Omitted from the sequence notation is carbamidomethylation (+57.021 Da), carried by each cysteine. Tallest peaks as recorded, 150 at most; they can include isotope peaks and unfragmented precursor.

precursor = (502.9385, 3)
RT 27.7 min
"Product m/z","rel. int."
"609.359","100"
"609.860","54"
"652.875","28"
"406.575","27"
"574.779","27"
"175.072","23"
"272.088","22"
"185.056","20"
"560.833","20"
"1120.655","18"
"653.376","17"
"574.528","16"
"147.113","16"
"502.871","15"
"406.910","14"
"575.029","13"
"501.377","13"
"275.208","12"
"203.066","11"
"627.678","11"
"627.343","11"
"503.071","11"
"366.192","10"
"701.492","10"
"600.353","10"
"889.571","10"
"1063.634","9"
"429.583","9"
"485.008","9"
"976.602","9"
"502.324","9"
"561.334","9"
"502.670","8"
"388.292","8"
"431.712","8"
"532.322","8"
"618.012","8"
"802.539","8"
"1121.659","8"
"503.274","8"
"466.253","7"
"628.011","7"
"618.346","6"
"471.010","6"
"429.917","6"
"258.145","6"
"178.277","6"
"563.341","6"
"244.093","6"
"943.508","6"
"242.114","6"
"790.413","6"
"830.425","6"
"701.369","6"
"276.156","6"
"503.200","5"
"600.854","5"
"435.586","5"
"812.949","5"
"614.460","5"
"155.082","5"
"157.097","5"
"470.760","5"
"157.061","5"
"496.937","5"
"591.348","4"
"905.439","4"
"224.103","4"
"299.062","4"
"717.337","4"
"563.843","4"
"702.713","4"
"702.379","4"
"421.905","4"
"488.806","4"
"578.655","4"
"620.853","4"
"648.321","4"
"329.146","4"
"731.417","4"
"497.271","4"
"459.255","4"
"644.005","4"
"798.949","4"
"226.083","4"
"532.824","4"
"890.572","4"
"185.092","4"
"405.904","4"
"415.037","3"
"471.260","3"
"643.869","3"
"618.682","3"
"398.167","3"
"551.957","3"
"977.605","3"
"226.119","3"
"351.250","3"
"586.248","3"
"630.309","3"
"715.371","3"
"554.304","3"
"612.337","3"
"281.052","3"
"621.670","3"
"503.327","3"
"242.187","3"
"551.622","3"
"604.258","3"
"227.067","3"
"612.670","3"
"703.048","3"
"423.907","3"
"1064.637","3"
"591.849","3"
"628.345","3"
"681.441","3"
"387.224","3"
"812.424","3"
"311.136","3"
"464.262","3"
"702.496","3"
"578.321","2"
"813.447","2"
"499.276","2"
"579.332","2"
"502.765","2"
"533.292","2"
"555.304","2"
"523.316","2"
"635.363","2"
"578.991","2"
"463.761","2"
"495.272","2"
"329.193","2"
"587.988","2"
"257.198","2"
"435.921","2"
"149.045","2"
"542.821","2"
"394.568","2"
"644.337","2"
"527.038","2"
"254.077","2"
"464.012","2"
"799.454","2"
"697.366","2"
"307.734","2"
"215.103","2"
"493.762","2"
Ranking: {"DSSPGSSSTSLLIKK": "99%"}
PTMs: none
Elemental formula: C63H111N17O25
Monoisotopic mass: 1505.7937 Da
Bonds covered: 12 of 14
Protein match: M-phase phosphoprotein 9 (MPHOSPH9, Q99550)
Protein positions: 872-886
Measured neutral mass: 1505.794 Da
Ion assignments:
y1 147.113
y2 275.208
y3 388.292
y5 614.460
y5^2+ 307.734
y6 701.492
y6^2+ 351.250
y7 802.539
y8 889.571
y9 976.602
y9^2+ 488.806
y10 1063.634
y10^2+ 532.322
y11 1120.655
y11^2+ 560.833
y12^2+ 609.359
y12^3+ 406.575
y13^2+ 652.875
y13^3+ 435.586
b2 203.066
y2-H2O 257.198
y10-H2O^2+ 523.316
y12-H2O^2+ 600.353
y13-H2O^2+ 643.869
b2-H2O 185.056
b3-H2O 272.088
a2 175.072
p-H2O^3+ 496.937
internal-PG 155.082
internal-SP-CO 157.097
internal-SP 185.092
internal-SPG-H2O 224.103
internal-SPG 242.114
internal-IK 242.187
internal-SSPG 329.146
y12^3+ iso1 406.910
y13^3+ iso1 435.921
p-H2O^3+ iso1 497.271
y10^2+ iso1 532.824
y11^2+ iso1 561.334
y12-H2O^2+ iso1 600.854
y12^2+ iso1 609.860
y13^2+ iso1 653.376
y6 iso1 702.496
y8 iso1 890.572
y9 iso1 977.605
y10 iso1 1064.637
y11 iso1 1121.659
Probable co-eluting peptide: IAGRAVLIAGQPGTGK (3+), giving y5 459.255, y7 644.337, b7 681.441, y8 715.371

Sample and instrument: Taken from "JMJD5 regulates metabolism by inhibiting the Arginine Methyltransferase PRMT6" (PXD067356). The study covers Homo sapiens and Mus musculus. Experimental condition: genotype: JMJD5 wild type. Protein digestion was performed with trypsin. Instrument: Orbitrap Fusion Lumos, HCD.